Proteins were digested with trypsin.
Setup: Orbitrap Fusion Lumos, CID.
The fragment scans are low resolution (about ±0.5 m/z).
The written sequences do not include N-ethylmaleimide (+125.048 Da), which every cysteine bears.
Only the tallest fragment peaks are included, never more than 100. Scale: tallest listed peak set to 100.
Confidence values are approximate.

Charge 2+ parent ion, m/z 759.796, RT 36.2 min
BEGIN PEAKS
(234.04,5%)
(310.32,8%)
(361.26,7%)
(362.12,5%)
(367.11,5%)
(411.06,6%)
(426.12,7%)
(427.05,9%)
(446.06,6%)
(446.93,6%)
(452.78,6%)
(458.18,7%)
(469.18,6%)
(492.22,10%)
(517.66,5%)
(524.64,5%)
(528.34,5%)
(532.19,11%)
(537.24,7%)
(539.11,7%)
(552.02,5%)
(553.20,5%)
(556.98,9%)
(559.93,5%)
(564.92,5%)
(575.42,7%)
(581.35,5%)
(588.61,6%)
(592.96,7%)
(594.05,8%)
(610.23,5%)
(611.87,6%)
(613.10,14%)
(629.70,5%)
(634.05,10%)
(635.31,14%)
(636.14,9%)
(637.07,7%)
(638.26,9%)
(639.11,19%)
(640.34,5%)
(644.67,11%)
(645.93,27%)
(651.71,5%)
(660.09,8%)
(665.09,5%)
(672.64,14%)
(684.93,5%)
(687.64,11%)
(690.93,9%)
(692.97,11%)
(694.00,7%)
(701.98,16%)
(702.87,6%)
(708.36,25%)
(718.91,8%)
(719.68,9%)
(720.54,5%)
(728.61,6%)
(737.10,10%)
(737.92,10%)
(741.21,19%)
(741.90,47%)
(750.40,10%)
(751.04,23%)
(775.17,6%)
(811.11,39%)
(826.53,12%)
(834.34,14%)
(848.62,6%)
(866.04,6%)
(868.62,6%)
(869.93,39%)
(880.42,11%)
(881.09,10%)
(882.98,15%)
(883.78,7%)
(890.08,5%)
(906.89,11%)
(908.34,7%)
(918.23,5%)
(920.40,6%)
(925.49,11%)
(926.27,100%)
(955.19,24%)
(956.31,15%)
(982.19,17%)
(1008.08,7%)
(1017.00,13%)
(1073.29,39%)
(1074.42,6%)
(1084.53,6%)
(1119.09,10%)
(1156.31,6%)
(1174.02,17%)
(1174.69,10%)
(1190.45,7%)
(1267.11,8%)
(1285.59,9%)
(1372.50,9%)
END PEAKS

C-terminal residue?
K = lysine.

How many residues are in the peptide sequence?
13 residues in total.

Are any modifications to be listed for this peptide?
None to report.

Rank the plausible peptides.
DDNTFDGDFEESK, probability 0.99

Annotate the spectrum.
- y2, 234.04
- b4, 446.06
- y4, 492.22
- y9++, 537.24
- b5, 592.96
- y5, 639.11
- y11++, 644.67
- b6-NH3, 690.93
- y6-NH3 or a7, 737.10
- y7, 811.11
- y8-H2O, 908.34
- y8, 926.27
- y9, 1073.29
- y9 13C, 1074.42
- b12, 1372.50

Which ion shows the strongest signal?
m/z 926.27 is due to y8, that is, the last 8 residues (DGDFEESK), charge 1+.

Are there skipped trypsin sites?
It has none.

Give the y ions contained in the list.
y2, y4, y5, y7, y8, y9 and y11.

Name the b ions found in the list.
b4, b5 and b12.